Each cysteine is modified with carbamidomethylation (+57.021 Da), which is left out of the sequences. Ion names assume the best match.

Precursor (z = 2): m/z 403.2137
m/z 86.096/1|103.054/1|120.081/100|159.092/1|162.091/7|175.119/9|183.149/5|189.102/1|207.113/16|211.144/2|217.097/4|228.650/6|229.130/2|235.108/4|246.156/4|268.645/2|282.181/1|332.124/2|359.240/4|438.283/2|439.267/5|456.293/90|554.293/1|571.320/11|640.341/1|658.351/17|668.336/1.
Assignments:
* 175.119 = y1 +R
* 246.156 = y2 +A
* 359.240 = y3 +I
* 456.293 = y4 +P
* 228.650 = y4++
* 571.320 = y5 +D
* 658.351 = y6 +S
* 235.108 = b2 +FS
* 229.130 = y2-NH3
* 438.283 = y4-H2O
* 439.267 = y4-NH3
* 554.293 = y5-NH3
* 640.341 = y6-H2O
* 217.097 = b2-H2O
* 332.124 = b3-H2O
* 207.113 = a2
* 183.149 = int(PI-CO)
* 211.144 = int(PI)
* 282.181 = int(PIA)
* 86.096 = L/I immonium
* 120.081 = F immonium
Suggested sequence: FSDPIAR
How sure: high, 99%
PTMs: none
Calculated monoisotopic mass: 804.4130 Da
Error: -0.2 ppm
Explained intensity: 95%
Bond coverage: 6 of 6
Protein: Plastidal glycolate/glycerate translocator 1 (KIW84_043311, A0A9D4XEV5)
Organism: Pisum sativum
Residues whose order the peaks leave open: none

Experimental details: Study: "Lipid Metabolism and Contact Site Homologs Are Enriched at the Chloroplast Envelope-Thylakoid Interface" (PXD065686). The origin of the sample is Lathyrus oleraceus. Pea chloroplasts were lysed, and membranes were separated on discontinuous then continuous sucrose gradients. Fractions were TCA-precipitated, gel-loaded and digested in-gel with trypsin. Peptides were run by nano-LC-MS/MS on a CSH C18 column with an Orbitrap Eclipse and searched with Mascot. Experimental condition: material: chloroplast membrane fraction; extract: sucrose gradient membrane fraction, in-gel tryptic digest. Protease used: trypsin. MS/MS acquired on Orbitrap Eclipse.